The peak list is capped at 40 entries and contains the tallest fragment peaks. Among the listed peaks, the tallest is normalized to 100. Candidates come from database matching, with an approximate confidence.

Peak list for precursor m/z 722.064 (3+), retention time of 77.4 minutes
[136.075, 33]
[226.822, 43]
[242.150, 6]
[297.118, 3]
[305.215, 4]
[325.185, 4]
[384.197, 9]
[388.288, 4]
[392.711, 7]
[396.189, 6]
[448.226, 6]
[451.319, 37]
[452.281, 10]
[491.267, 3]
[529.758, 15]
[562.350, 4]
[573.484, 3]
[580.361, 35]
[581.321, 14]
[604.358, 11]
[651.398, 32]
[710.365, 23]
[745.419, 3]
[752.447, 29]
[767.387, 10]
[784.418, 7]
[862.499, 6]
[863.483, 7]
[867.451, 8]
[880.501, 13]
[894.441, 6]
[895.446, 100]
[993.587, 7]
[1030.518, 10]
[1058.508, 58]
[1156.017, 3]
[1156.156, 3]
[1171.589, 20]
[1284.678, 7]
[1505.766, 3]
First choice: [TMTpro]-FEEGQYILQTAEK[TMTpro]
Estimated probability: 0.99
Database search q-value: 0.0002
Protein match: Adhesin domain-containing protein (Bd3310, Q6MI60)
Location: 95-107
Taxon: Bdellovibrio bacteriovorus
Precursor neutral mass: 2163.170 Da
Residues whose order the peaks leave open: none
Peak identities: 136.075 imm Y; 242.150 LQ internal; 305.215 tag ion; 451.319 y1; 452.281 b1; 562.350 y2-H2O; 580.361 y2; 581.321 b2; 651.398 y3; 710.365 b3; 752.447 y4; 767.387 b4; 862.499 y5-H2O; 863.483 y5-NH3; 867.451 a5; 880.501 y5; 895.446 b5; 993.587 y6; 1030.518 a6; 1058.508 b6; 1171.589 b7; 1284.678 b8

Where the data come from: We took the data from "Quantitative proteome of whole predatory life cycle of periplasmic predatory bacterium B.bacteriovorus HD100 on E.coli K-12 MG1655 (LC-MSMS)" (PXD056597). The sample analysed here came from Bdellovibrio bacteriovorus HD100. Cleavage enzyme: trypsin. Analysis was carried out on Orbitrap Fusion Lumos.